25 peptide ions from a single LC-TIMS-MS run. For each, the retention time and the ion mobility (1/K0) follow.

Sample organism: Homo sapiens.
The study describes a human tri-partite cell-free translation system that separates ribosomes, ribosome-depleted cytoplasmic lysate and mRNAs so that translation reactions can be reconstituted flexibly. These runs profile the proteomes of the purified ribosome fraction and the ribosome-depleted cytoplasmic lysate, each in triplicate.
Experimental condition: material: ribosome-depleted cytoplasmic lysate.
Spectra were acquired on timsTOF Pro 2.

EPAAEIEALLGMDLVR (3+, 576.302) RT 104.8 min; 1/K0 = 0.860
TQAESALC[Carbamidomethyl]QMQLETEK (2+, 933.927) RT 59.1 min; 1/K0 = 1.088
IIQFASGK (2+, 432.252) RT 37.5 min; 1/K0 = 0.770
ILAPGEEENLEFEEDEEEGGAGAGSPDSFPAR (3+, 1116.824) RT 79.6 min; 1/K0 = 1.206
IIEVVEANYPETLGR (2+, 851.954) RT 75.2 min; 1/K0 = 1.103
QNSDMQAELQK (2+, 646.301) RT 25.0 min; 1/K0 = 0.923
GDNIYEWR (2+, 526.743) RT 49.0 min; 1/K0 = 0.848
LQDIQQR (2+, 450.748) RT 15.7 min; 1/K0 = 0.783
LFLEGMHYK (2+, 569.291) RT 55.5 min; 1/K0 = 0.929
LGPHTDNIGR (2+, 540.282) RT 19.2 min; 1/K0 = 0.832
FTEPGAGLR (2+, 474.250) RT 37.1 min; 1/K0 = 0.781
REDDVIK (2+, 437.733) RT 11.1 min; 1/K0 = 0.807
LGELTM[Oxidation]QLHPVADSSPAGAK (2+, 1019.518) RT 53.4 min; 1/K0 = 1.190
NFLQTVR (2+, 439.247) RT 44.8 min; 1/K0 = 0.793
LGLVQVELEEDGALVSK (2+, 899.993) RT 89.0 min; 1/K0 = 1.119
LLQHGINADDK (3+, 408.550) RT 20.5 min; 1/K0 = 0.727
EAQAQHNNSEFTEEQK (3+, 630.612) RT 13.9 min; 1/K0 = 0.806
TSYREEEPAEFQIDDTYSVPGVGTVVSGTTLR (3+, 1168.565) RT 91.0 min; 1/K0 = 1.107
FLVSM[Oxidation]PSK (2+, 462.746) RT 37.2 min; 1/K0 = 0.794
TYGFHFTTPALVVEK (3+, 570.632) RT 79.6 min; 1/K0 = 0.842
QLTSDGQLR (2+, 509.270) RT 22.0 min; 1/K0 = 0.828
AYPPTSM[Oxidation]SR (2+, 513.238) RT 14.4 min; 1/K0 = 0.827
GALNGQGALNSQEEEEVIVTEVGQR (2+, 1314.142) RT 78.9 min; 1/K0 = 1.311
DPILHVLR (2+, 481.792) RT 56.1 min; 1/K0 = 0.824
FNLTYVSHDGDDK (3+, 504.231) RT 46.7 min; 1/K0 = 0.788